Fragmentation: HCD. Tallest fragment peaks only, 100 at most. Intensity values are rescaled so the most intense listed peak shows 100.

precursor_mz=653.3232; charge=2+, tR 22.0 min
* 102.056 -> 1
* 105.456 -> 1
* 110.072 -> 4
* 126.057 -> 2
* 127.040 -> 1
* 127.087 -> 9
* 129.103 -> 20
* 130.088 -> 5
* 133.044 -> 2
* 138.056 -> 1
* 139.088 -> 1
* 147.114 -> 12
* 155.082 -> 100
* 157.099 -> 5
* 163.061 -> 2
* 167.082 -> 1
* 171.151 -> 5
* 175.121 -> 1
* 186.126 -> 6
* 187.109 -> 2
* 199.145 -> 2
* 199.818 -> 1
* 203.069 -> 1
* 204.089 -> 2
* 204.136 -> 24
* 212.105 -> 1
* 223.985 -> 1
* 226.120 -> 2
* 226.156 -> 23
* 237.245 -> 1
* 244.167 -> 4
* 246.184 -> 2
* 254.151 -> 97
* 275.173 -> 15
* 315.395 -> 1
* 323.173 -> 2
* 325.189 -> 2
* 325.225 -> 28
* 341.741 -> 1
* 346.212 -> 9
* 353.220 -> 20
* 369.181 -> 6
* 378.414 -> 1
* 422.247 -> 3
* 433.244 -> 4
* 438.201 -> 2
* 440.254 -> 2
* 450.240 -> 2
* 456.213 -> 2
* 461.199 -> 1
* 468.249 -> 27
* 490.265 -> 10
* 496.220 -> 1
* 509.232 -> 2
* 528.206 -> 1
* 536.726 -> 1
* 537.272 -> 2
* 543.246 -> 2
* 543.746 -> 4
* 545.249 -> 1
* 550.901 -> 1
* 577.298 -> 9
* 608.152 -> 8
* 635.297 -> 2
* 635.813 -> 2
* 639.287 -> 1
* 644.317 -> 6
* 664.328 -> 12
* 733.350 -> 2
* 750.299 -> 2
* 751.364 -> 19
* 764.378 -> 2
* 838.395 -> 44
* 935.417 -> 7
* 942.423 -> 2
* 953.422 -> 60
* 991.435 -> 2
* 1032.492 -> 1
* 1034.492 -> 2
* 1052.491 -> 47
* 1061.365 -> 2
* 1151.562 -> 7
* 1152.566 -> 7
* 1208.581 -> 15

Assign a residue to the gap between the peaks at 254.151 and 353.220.
The match is valine (V): gap 99.069, residue mass 99.068.

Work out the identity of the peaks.
y1	147.114
y2	204.136
y3	275.173
y4	346.212
y5	433.244
y6	490.265
y7	577.298
y8	664.328
y9	751.364
y10	838.395
y11	953.422
y12	1052.491
y13	1151.562
y14	1208.581
b2	155.082
b3	254.151
b4	353.220
b5	468.249
y1-H2O	129.103
y1-NH3	130.088
y2-H2O	186.126
y2-NH3	187.109
y9-H2O	733.350
y11-H2O	935.417
b5-H2O	450.240
b6-H2O	537.272
b11-H2O	942.423
a2	127.087
a3	226.156
a4	325.225
a5	440.254
prec-H2O^2+	644.317
int. GV	157.099
int. VV-CO	171.151
int. VV	199.145
int. DS	203.069
y13 13C	1152.566

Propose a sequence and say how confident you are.
* PGVVDSSSSGSAAGK [99%]

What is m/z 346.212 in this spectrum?
Ion: y4. m/z: 346.212. Corresponds to the last 4 residues (AAGK), charge 1+.